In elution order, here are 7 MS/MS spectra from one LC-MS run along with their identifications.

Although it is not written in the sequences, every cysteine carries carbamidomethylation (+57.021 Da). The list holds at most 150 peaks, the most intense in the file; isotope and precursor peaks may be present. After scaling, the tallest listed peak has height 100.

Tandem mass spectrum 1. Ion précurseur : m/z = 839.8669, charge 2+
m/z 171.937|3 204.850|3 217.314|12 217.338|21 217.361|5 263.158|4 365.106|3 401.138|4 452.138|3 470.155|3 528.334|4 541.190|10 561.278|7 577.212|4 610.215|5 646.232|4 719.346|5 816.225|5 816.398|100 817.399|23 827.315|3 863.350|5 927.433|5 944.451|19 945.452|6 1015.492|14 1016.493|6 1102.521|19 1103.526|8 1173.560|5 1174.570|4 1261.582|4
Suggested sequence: EDSSSASAQPSAGNASGR (fairly high)
Protein's organism: Danio rerio
Order not shown by the fragments: E1-S5, S11-A12, G13-R18
Assigned peaks: b4-18 = 401.138; y6 = 561.278; b6 = 577.212; b7-18 = 646.232; y8 = 719.346; y9 = 816.398; y9 isotope = 817.399; b9 = 863.350; y10-17 = 927.433; y10 = 944.451; y10 isotope = 945.452; y11 = 1015.492; y11 isotope = 1016.493; y12 = 1102.521; y12 isotope = 1103.526; y13 = 1173.560; y13 isotope = 1174.570

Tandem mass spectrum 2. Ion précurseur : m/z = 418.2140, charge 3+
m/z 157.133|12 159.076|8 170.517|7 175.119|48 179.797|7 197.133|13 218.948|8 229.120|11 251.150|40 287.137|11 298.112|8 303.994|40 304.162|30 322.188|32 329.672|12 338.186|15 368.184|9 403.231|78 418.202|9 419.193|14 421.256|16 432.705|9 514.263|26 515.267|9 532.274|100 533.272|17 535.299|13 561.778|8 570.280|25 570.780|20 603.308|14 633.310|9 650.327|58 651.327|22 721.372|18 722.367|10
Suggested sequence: LHAVNDAEVER (high)
Protein's organism: Danio rerio
Order not shown by the fragments: none
Assigned peaks: y1 = 175.119; int EV = 229.120; b2 = 251.150; y2-17 = 287.137; y2 = 304.162; b3 = 322.188; y3 = 403.231; b4 = 421.256; y4-18 = 514.263; y4-18 isotope = 515.267; y4 = 532.274; b5 = 535.299; y10^2 = 570.280; y10^2 isotope = 570.780; y5 = 603.308; b6 = 650.327; b6 isotope = 651.327; b7 = 721.372

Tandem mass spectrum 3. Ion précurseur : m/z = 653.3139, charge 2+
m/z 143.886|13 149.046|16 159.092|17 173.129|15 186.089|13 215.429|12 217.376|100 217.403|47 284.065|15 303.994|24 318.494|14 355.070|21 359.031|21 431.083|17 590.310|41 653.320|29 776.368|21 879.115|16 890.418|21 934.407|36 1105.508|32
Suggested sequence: ISGGTNGEGMQVR (fairly high)
Protein's organism: Danio rerio
Order not shown by the fragments: I1-S2, G3-T5, G7-E8, G9-R13
Assigned peaks: a2 = 173.129; y5 = 590.310; y7 = 776.368; y8 = 890.418; y11 = 1105.508

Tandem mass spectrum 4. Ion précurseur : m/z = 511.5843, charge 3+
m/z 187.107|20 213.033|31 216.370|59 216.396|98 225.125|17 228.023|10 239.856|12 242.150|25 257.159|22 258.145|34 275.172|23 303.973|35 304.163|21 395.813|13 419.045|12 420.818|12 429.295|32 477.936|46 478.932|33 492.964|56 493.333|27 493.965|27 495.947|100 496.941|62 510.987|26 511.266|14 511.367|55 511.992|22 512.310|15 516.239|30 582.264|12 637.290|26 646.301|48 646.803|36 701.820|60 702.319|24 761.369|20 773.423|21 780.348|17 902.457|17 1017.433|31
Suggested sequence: LQEEMENLRDQK (fairly high)
Protein's organism: Danio rerio
Order not shown by the fragments: L1-Q2, E3-M5, N7-D10, Q11-K12
Assigned peaks: b2-17 = 225.125; b2 = 242.150; y2-18 = 257.159; y2-17 = 258.145; y2 = 275.172; y10-18^2 = 637.290; y10^2 = 646.301; y10^2 isotope = 646.803; y11-17^2 = 701.820; y11-17^2 isotope = 702.319; y6 = 773.423; y7 = 902.457

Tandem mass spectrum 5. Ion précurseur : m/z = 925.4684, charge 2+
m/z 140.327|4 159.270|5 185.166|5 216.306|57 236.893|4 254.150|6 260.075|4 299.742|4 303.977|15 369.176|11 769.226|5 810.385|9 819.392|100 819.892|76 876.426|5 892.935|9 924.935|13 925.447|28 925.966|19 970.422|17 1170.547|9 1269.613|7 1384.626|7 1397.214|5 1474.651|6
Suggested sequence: VLPGVDVTVGHEEEQGGK (fairly high)
Protein's organism: Danio rerio
Order not shown by the fragments: V1-L2, P3-V5, T8-V9, G10-K18
Assigned peaks: a2 = 185.166; int PGV = 254.150; int PGVD = 369.176; y16-18^2 = 810.385; y16^2 = 819.392; y16^2 isotope = 819.892; y9 = 970.422; y11 = 1170.547; y12 = 1269.613; y13 = 1384.626

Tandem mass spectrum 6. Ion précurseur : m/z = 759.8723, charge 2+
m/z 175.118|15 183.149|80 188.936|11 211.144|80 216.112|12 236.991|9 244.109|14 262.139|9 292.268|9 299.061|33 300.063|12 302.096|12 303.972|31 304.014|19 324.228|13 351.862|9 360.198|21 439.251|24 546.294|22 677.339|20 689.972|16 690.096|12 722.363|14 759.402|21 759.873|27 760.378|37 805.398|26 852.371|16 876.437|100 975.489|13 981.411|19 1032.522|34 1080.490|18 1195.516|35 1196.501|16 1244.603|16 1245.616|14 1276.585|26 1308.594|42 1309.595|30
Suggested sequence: PIIDVENM[+15.9949]TDLDK (high)
Protein's organism: Danio rerio
Order not shown by the fragments: P1-I2, N7-L11, D12-K13
Assigned peaks: a2 = 183.149; b2 = 211.144; y2 = 262.139; b3 = 324.228; b4 = 439.251; precursor^2 = 759.873; precursor^2 isotope = 760.378; y7 = 852.371; y8 = 981.411; y9 = 1080.490; y10 = 1195.516; y11-64 = 1244.603; y11-64 isotope = 1245.616; y11 = 1308.594; y11 isotope = 1309.595
Likely co-fragmented peptide: GWDEGVAQMSVGQR (2+, m/z 760.35): y1 = 175.118; b2 = 244.109; y3 = 360.198; y6 = 677.339; y7 = 805.398; y8 = 876.437; y10 = 1032.522; y12 = 1276.585

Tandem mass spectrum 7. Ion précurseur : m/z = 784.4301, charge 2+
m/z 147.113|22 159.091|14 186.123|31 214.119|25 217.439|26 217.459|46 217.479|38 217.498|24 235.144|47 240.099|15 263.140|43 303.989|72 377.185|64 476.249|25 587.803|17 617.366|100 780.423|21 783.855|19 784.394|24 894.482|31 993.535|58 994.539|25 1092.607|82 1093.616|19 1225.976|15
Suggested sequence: YVNVVVNYPPYIK (high)
Protein's organism: Danio rerio
Order not shown by the fragments: Y1-V2, P9-I12
Assigned peaks: y1 = 147.113; int VN-28 = 186.123; int VN = 214.119; a2 = 235.144; b2 = 263.140; b3 = 377.185; b4 = 476.249; y5 = 617.366; y6 = 780.423; y7 = 894.482; y8 = 993.535; y8 isotope = 994.539; y9 = 1092.607; y9 isotope = 1093.616

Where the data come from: organism=Danio rerio. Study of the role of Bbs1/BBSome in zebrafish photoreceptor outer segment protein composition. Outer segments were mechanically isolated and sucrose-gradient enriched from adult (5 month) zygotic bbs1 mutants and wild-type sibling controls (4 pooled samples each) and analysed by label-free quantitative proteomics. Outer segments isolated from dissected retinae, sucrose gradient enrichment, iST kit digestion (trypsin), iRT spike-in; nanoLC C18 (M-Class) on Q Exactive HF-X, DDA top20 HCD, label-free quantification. Conditions of this sample: material: photoreceptor outer segments (retina); genotype: wild type sibling; time: adult, 5 months; extract: sucrose gradient enriched outer segments. The proteins underwent trypsin digestion. Fragment ions were generated by HCD.